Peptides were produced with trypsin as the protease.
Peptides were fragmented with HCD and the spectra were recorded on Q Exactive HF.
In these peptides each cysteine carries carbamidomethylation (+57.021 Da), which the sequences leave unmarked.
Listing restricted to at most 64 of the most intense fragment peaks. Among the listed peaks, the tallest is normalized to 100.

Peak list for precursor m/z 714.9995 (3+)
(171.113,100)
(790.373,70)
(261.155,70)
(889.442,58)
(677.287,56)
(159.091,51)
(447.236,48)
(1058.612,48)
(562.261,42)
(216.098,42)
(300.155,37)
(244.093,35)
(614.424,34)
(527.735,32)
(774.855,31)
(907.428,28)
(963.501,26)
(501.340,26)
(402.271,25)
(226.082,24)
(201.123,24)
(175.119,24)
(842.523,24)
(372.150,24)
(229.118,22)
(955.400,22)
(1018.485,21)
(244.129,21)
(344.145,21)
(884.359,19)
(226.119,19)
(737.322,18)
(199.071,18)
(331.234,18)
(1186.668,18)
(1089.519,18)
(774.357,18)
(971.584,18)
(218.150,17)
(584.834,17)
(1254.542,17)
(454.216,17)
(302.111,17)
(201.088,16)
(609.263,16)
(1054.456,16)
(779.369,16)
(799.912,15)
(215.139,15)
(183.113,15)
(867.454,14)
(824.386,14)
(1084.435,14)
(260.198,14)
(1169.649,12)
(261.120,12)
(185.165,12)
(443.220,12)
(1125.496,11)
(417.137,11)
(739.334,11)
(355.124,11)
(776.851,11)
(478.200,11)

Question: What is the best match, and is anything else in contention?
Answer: AVELNHDQM[+15.9949]AEVLDDWNK
Match probability: 99%

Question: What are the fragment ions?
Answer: y2 +NK 261.155 | y3 +W 447.236 | y4 +D 562.261 | y5 +D 677.287 | y6 +L 790.373 | y7 +V 889.442 | y8 +E 1018.485 | y9 +A 1089.519 | b2 +AV 171.113 | b3 +E 300.155 | b7 779.369 | b8 +Q 907.428 | b8^2 454.216 | b9 +M[+15.9949] 1054.456 | b9^2 527.735 | b10 +A 1125.496 | b11 +E 1254.542 | y2-17 244.129 | internal AE 201.088 | internal VE-28 201.123 | internal DQ-28 216.098 | internal VE 229.118 | internal DQ 244.093 | internal DW 302.111 | internal LDD 344.145 | internal DDW 417.137 | Imm-W 159.091

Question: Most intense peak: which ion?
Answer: The peak at m/z 171.113 belongs to b2, i.e. the first 2 residues (AV), charge 1+.

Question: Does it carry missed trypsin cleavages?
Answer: No missed cleavages.

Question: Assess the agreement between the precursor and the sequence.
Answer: Computed m/z 714.9969, giving +3.7 ppm error.